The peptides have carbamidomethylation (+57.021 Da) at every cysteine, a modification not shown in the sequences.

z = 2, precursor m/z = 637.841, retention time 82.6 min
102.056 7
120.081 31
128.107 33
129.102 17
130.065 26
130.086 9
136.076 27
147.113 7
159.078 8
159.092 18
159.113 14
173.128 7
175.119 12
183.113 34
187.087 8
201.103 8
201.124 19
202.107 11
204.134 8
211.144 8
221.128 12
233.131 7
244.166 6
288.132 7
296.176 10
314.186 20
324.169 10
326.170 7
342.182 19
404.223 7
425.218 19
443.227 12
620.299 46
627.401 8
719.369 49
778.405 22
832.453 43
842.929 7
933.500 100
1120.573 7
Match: [Acetyl]-LWTLVSEQTR (80%)
Precursor neutral mass: 1273.667 Da
Explained peaks:
immonium E: 102.056
a1: 128.107
immonium W: 159.092
y1: 175.119
int(WT): 288.132
a2: 314.186
b2-H2O: 324.169
b2: 342.182
y3: 404.223
b3-H2O: 425.218
b3: 443.227
y5: 620.299
y6: 719.369
y7: 832.453
y8: 933.500

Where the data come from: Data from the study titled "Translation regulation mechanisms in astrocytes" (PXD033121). Biological source: Mus musculus. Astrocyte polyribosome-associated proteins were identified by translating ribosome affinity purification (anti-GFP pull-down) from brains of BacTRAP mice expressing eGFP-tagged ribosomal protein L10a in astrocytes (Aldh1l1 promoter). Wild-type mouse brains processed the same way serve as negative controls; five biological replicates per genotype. Peptides were generated by digestion with trypsin. These are HCD spectra acquired on Q Exactive HF.